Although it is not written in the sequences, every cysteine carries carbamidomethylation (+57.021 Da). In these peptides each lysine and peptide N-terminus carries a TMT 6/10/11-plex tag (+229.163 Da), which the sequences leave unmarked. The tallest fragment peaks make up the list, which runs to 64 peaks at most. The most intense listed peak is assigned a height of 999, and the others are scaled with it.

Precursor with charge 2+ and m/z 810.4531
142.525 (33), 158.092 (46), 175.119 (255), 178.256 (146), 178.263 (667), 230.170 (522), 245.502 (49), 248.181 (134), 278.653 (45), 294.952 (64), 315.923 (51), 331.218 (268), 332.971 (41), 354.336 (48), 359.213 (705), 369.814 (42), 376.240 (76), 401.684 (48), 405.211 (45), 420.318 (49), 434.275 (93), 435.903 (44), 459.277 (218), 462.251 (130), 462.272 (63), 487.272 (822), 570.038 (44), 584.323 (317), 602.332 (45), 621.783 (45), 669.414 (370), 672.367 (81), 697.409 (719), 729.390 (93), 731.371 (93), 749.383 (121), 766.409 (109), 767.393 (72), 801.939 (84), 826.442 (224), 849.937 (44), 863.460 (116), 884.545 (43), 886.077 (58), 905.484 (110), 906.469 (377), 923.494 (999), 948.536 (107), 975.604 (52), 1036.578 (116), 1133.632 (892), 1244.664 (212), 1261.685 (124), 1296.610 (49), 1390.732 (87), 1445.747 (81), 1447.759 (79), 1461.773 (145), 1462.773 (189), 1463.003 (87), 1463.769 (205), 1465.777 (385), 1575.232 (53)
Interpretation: EQPLPPGPIGTER (confidence 99%)
Modified residues: only the fixed ones | Formula: C69[13C]4H119N18[15N]O22 | Theoretical neutral mass: 1618.8882 Da | Error: +2.2 ppm | Share of listed intensity explained: 67% | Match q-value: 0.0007 | Neutral mass: 1618.892 Da | Order not fixed by the main ion series: P8-G10, T11-E12
Identified fragments: 158.092: y1-NH3+; 175.119: y1+; 230.170: tag ion; 331.218: a1+; 359.213: b1+; 405.211: y3+; 459.277: a2+; 462.251: y9++; 462.272: PLPPG internal; 487.272: b2+; 584.323: b3+; 669.414: a4+; 672.367: y6+; 697.409: b4+; 729.390: y7+; 801.939: p-NH3++; 826.442: y8+; 905.484: y9-H2O+; 906.469: y9-NH3+; 923.494: y9+; 948.536: b7+; 1036.578: y10+; 1133.632: y11+; 1244.664: y12-NH3+; 1261.685: y12+

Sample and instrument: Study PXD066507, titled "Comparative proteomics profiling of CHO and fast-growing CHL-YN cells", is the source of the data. The biological material was derived from Cricetulus griseus. Sample conditions: tmt channels: CHO-K1-IgG cells, CHL-YN-IgG cells, lung tissue (triplicates); fraction: 23. The peptides result from digestion with trypsin. Acquisition details: instrument Orbitrap Fusion Lumos, fragmentation HCD.